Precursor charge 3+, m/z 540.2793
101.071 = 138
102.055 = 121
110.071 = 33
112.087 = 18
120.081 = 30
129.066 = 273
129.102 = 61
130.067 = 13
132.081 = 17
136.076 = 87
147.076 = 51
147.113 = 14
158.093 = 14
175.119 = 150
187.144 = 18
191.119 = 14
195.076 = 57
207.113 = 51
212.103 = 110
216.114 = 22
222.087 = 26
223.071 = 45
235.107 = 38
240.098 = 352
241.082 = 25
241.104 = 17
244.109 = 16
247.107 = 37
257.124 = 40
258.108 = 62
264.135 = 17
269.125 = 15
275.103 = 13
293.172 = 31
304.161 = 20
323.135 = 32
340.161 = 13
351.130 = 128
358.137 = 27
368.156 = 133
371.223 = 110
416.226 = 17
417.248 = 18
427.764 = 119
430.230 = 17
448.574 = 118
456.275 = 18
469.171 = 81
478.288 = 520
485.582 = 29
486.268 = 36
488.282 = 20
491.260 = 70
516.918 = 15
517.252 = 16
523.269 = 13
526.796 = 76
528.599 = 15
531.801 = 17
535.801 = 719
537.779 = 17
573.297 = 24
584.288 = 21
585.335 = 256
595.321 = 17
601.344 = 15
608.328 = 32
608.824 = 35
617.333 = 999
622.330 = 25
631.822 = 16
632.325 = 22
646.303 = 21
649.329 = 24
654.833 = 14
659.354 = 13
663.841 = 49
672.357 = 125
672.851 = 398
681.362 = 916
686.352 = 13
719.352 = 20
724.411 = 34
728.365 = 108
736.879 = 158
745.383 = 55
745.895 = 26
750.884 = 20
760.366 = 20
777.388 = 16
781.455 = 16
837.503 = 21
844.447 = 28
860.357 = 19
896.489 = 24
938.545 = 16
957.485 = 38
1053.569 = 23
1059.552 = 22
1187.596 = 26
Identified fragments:
175.119	y1 +R
304.161	y2 +E
417.248	y3 +I
488.282	y4 +A
585.335	y5 +P
293.172	y5^2+
371.223	y6^2+ +R
427.764	y7^2+ +L
478.288	y8^2+ +T
535.801	y9^2+ +D
617.333	y10^2+ +Y
681.362	y11^2+ +Q
258.108	b2 +EQ
158.093	y1-NH3
724.411	y6-NH3
938.545	y8-NH3
1053.569	y9-NH3
526.796	y9-H2O^2+
608.328	y10-H2O^2+
608.824	y10-NH3^2+
672.357	y11-H2O^2+
672.851	y11-NH3^2+
736.879	y12-NH3^2+
240.098	b2-H2O
241.082	b2-NH3
368.156	b3-H2O
649.329	b11-H2O^2+
102.055	a1
257.124	internal QQ
486.268	internal DTLR
101.071	Q immonium
112.087	R-NH3 immonium
136.076	Y immonium
Assignment: EQQYDTLRPAIER
Confidence: firm
Mods: none
Formula: C69H111N21O24
Precursor mass error: +3.1 ppm
Cleavages seen: 11 of 12
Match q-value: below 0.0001
From protein: Protein translocase subunit SecA (secA, B2UPV6)
Protein positions: 317-329
Taxon: Akkermansia muciniphila

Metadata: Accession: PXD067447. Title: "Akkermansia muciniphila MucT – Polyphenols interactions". Source organism: Akkermansia muciniphila ATCC BAA-835. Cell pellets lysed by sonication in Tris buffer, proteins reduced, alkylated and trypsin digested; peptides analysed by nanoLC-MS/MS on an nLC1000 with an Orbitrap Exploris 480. Conditions of this sample: strain: MucT (ATCC BAA-835); material: cells; medium: basal medium; treatment: vehicle control; time: 12 h. For digestion, trypsin was used. Run on Orbitrap Exploris 480, fragmented with HCD.